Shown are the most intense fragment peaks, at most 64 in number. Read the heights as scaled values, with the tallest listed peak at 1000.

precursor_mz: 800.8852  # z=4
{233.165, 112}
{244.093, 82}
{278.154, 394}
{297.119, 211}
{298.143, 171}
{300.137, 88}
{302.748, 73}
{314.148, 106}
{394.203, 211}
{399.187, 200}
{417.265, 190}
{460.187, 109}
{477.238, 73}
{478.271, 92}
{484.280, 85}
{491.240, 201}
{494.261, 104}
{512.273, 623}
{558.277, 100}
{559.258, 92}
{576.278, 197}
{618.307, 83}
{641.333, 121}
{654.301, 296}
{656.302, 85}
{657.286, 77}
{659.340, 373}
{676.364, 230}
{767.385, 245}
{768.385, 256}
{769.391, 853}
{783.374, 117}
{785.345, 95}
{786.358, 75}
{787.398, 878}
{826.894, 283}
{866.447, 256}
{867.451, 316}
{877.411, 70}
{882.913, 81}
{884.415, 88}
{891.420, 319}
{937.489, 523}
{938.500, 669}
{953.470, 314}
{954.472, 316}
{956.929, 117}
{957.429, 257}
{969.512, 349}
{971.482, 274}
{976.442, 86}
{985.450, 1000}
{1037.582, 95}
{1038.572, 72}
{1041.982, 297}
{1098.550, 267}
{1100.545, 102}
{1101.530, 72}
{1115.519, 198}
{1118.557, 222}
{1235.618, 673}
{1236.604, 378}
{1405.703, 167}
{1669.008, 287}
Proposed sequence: TPEALFQPSFLGMESC[+57.0215]GIHETVYQSIMK, 0.95
Modifications: carbamidomethylation on C16; Monoisotopic mass: 3199.5028 Da; Explained intensity: 62%; Backbone bonds with an ion: 18 of 27; Source protein: Actin, larval muscle (Act79B, P02574); Location: 258-285
Fragment assignments:
278.15	y2
399.19	b4
478.27	y4
484.28	a5
494.26	b5-H2O
512.27	b5
618.31	y10 2+
641.33	b6-H2O
657.29	y17 3+
659.34	b6
769.39	y6
783.37	y13 2+
787.40	b7
826.89	y14 2+
866.45	b8-H2O
882.91	y15-NH3 2+
891.42	y15 2+
953.47	b9-H2O
954.47	b9-NH3
956.93	y16 2+
957.43	y16 2+ M+1
969.51	y8
971.48	b9
976.44	y17-H2O 2+
985.45	y17 2+
1041.98	y18 2+
1098.55	y9
1100.55	b10-H2O
1101.53	b10-NH3
1115.52	y19 2+
1118.56	b10
1235.62	y10
1405.70	y12
Likely also present: QGQYVPMAIEDQVAVIYC[+57.0215]GVR/3 at m/z 799.40, with b3 314.15, y4 491.24, b5 576.28, y5 654.30, y6 767.39, y8 937.49

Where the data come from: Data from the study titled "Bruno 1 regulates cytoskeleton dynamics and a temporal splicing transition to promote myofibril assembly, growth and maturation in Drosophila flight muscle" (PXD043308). The sample was prepared from Drosophila melanogaster. The sample: material: flight muscle. Digestion was done with trypsin. Precursors were fragmented using HCD; instrument: Q Exactive HF.